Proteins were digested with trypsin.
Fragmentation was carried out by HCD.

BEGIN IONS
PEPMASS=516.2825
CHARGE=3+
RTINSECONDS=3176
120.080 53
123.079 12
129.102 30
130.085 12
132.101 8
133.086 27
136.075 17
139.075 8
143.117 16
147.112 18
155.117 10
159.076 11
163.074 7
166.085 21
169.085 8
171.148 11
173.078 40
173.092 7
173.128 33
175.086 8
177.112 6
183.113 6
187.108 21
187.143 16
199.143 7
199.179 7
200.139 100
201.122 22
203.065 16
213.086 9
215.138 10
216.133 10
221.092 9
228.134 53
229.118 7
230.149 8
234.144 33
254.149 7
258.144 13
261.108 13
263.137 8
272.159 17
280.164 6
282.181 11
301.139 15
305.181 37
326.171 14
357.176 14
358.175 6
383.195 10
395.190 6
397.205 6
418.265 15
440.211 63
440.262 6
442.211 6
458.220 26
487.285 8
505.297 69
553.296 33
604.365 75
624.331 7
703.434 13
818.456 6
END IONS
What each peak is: 129.102 (y1-18) | 130.085 (y1-17) | 147.112 (y1) | 159.076 (internal AS) | 171.148 (internal VV-28) | 187.108 (internal VS) | 187.143 (internal TI-28) | 199.143 (internal VV) | 200.139 (a2) | 201.122 (y4-17^2) | 203.065 (internal SD) | 215.138 (internal TI) | 216.133 (y2-18) | 228.134 (b2) | 234.144 (y2) | 254.149 (internal IAS-18) | 272.159 (internal IAS) | 305.181 (y3) | 357.176 (b3) | 418.265 (y4) | 440.211 (b4-18) | 458.220 (b4) | 487.285 (y5-18) | 505.297 (y5) | 553.296 (b5-18) | 604.365 (y6) | 624.331 (b6-18) | 703.434 (y7) | 818.456 (y8)
Peptide: [+57.0215]-GLETIASDVVSLASK (prob. 75%)
Precursor neutral mass: 1545.826 Da